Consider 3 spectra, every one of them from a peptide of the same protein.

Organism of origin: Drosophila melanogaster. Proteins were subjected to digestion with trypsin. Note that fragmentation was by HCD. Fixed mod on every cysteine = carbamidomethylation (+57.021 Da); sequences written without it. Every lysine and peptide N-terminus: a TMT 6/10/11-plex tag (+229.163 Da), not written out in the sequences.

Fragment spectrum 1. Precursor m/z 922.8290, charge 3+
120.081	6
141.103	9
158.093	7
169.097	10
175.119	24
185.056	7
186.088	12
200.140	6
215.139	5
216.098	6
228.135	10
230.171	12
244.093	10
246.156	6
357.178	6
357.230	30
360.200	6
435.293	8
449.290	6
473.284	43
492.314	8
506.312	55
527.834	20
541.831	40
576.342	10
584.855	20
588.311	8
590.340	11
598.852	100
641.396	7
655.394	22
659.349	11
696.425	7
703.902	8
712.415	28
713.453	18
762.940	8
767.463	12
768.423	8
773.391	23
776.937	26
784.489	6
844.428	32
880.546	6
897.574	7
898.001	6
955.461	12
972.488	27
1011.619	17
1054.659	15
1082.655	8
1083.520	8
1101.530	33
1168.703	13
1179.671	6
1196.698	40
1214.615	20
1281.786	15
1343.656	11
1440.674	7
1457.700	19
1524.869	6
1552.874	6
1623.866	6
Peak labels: [(175.119, "y1 +R"), (246.156, "y2 +A"), (360.200, "y3 +N"), (473.284, "y4 +L"), (588.311, "y5 +D"), (659.349, "y6 +A"), (773.391, "y7 +N"), (844.428, "y8 +A"), (972.488, "y9 +Q"), (1101.530, "y10 +E"), (1214.615, "y11 +L"), (1343.656, "y12 +E"), (1457.700, "y13 +N"), (713.453, "b4"), (357.230, "b4++"), (784.489, "b5 +A"), (897.574, "b6 +L"), (449.290, "b6++"), (1011.619, "b7 +N"), (506.312, "b7++"), (1082.655, "b8 +A"), (541.831, "b8++"), (1196.698, "b9 +N"), (598.852, "b9++"), (655.394, "b10++ +I"), (712.415, "b11++ +N"), (1552.874, "b12 +E"), (776.937, "b12++"), (898.001, "b14++ +LE"), (158.093, "y1-NH3"), (955.461, "y9-NH3"), (1083.520, "y10-H2O"), (1440.674, "y13-NH3"), (696.425, "b4-NH3"), (767.463, "b5-NH3"), (880.546, "b6-NH3"), (1179.671, "b9-NH3"), (590.340, "b9-NH3++"), (703.902, "b11-NH3++"), (768.423, "b12-NH3++"), (1054.659, "a8"), (1168.703, "a9"), (1524.869, "a12"), (186.088, "int NA"), (200.140, "int LN-CO"), (216.098, "int NE-CO"), (228.135, "int LN"), (244.093, "int NE"), (357.178, "int INE"), (230.171, "tag ion")]
Rank 1: VRIDALNANINELEQANADLNAR [0.99]

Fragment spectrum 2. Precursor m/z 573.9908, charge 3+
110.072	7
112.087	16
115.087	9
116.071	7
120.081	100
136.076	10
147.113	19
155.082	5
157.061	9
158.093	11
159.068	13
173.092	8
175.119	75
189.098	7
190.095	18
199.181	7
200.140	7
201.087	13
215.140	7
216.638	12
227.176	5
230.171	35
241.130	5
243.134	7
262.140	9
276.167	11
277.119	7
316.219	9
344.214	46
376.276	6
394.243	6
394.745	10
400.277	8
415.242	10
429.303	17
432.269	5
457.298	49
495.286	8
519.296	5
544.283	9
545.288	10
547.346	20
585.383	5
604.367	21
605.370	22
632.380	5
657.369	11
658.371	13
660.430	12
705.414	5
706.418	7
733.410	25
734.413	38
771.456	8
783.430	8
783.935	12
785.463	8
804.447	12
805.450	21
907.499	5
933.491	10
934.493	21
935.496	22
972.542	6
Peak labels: [(175.119, "y1 +R"), (432.269, "y3 +TR"), (216.638, "y3++"), (394.243, "y6++ +LLE"), (344.214, "b1 +N"), (457.298, "b2 +I"), (604.367, "b3 +F"), (733.410, "b4 +E"), (804.447, "b5 +A"), (933.491, "b6 +E"), (158.093, "y1-NH3"), (415.242, "y3-NH3"), (544.283, "y4-NH3"), (657.369, "y5-NH3"), (316.219, "a1"), (429.303, "a2"), (705.414, "a4"), (173.092, "int EA-CO"), (199.181, "int LL-CO"), (201.087, "int EA"), (215.140, "int EL-CO"), (227.176, "int LL"), (243.134, "int EL"), (277.119, "int FE"), (112.087, "immonium R-NH3"), (120.081, "immonium F"), (230.171, "tag ion")]
Rank 1: NIFEAELLETRR [0.99]

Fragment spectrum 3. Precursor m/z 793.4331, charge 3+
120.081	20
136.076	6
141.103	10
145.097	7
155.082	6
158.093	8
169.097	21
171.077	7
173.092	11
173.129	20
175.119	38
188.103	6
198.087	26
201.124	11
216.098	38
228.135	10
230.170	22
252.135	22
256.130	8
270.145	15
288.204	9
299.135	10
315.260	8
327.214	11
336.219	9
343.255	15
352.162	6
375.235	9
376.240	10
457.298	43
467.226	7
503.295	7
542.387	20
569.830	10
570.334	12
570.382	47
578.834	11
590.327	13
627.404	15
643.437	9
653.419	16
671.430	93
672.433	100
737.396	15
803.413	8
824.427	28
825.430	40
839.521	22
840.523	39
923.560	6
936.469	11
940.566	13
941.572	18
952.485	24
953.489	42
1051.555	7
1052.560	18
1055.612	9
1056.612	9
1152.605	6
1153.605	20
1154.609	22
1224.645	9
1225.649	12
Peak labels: [(175.119, "y1 +R"), (288.204, "y2 +L"), (375.235, "y3 +S"), (503.295, "y4 +Q"), (590.327, "y5 +S"), (737.396, "y6 +F"), (824.427, "y7 +S"), (952.485, "y8 +Q"), (1051.555, "y9 +V"), (1152.605, "y10 +T"), (343.255, "b1 +L"), (457.298, "b2 +N"), (570.382, "b3 +I"), (671.430, "b4 +T"), (839.521, "b6 +PA"), (940.566, "b7 +T"), (158.093, "y1-NH3"), (653.419, "b4-H2O"), (315.260, "a1"), (542.387, "a3"), (643.437, "a4"), (252.135, "int TPA-H2O"), (270.145, "int TPA"), (120.081, "immonium F"), (230.170, "tag ion")]
Rank 1: LNITPATNTATVQSFSQSLR [0.99]

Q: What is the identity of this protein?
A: Lamin Dm0 (Lam, P08928).

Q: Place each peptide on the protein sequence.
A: NIFEAELLETRR (102-113), VRIDALNANINELEQANADLNAR (320-342), LNITPATNTATVQSFSQSLR (410-429).

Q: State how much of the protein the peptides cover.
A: Of the 622 residues in the protein, the peptides cover 55, or 9%.